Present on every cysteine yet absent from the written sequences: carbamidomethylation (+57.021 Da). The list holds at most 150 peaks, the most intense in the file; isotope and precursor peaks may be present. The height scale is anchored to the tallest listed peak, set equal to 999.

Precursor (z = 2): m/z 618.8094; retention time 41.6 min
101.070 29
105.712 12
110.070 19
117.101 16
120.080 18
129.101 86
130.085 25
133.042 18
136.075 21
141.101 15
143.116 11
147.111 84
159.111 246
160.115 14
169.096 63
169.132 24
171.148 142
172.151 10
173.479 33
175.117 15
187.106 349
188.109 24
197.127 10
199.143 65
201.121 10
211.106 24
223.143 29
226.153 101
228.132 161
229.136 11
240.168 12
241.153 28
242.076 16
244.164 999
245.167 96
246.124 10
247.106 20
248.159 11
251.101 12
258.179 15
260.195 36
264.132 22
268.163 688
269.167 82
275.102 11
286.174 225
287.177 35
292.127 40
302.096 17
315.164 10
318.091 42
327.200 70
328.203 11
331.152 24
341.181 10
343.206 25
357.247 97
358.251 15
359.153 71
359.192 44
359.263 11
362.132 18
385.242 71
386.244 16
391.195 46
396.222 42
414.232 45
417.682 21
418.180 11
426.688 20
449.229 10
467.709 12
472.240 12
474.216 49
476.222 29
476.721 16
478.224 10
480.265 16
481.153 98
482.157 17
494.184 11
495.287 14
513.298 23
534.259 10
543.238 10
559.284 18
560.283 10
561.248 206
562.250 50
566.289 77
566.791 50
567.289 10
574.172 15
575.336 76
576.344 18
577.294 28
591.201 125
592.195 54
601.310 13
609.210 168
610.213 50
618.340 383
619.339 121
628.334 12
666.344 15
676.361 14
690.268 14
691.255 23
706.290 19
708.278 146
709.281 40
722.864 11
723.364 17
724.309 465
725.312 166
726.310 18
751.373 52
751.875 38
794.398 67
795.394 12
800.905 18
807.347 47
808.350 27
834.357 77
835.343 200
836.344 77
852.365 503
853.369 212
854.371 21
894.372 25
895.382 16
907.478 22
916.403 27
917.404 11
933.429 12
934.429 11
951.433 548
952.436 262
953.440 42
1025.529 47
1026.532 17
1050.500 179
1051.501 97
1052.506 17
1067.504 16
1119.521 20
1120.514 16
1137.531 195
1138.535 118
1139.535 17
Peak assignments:
147.111: y(1)+ +K
244.164: y(2)+ +P
359.192: y(3)+ +D
474.216: y(4)+ +D
561.248: y(5)+ +S
724.309: y(6)+ +Y
852.365: y(7)+ +Q
426.688: y(7)++
951.433: y(8)+ +V
476.222: y(8)++
1050.500: y(9)+ +V
1137.531: y(10)+ +S
187.106: b(2)+ +VS
286.174: b(3)+ +V
385.242: b(4)+ +V
513.298: b(5)+ +Q
676.361: b(6)+ +Y
129.101: y(1)-H2O+
130.085: y(1)-NH3+
226.153: y(2)-H2O+
341.181: y(3)-H2O+
543.238: y(5)-H2O+
834.357: y(7)-H2O+
835.343: y(7)-NH3+
417.682: y(7)-H2O++
933.429: y(8)-H2O+
467.709: y(8)-NH3++
1119.521: y(10)-H2O+
169.096: b(2)-H2O+
268.163: b(3)-H2O+
495.287: b(5)-H2O+
159.111: a(2)+
258.179: a(3)+
357.247: a(4)+
171.148: internal VV-CO
199.143: internal VV
228.132: internal VQ
251.101: internal YS
264.132: internal QY-CO
292.127: internal QY
318.091: internal SDD
327.200: internal VVQ
391.195: internal VQY
414.232: internal SVVQ
478.224: internal VQYS
481.153: internal YSDD
494.184: internal QYSD
101.070: Imm-Q
136.075: Imm-Y
160.115: a(2)+ 13C
172.151: internal VV-CO 13C
188.109: b(2)+ 13C
229.136: internal VQ 13C
245.167: y(2)+ 13C
269.167: b(3)-H2O+ 13C
287.177: b(3)+ 13C
328.203: internal VVQ 13C
358.251: a(4)+ 13C
386.244: b(4)+ 13C
476.721: y(8)++ 13C
482.157: internal YSDD 13C
562.250: y(5)+ 13C
725.312: y(6)+ 13C
726.310: y(6)+ 13C2
836.344: y(7)-NH3+ 13C
853.369: y(7)+ 13C
854.371: y(7)+ 13C2
934.429: y(8)-H2O+ 13C
952.436: y(8)+ 13C
953.440: y(8)+ 13C2
1051.501: y(9)+ 13C
1052.506: y(9)+ 13C2
1138.535: y(10)+ 13C
1139.535: y(10)+ 13C2
Hits:
1. VSVVQYSDDPK [confident, 99%]
Calculated mass: 1235.6034 Da; Precursor error: +0.7 ppm; Matched intensity: 75%; Cleavages seen: 10 of 10; Precursor neutral mass: 1235.604 Da; Order taken from the database: none

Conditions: Source organism: Labeo rohita. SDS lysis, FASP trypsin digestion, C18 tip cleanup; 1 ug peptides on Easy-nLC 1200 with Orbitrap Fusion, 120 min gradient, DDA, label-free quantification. Conditions of this sample: material: intestine tissue; treatment: vehicle (PBS injection); time: 48 hours post infection. The protease here was trypsin. Which instrument and fragmentation? Orbitrap Fusion and HCD.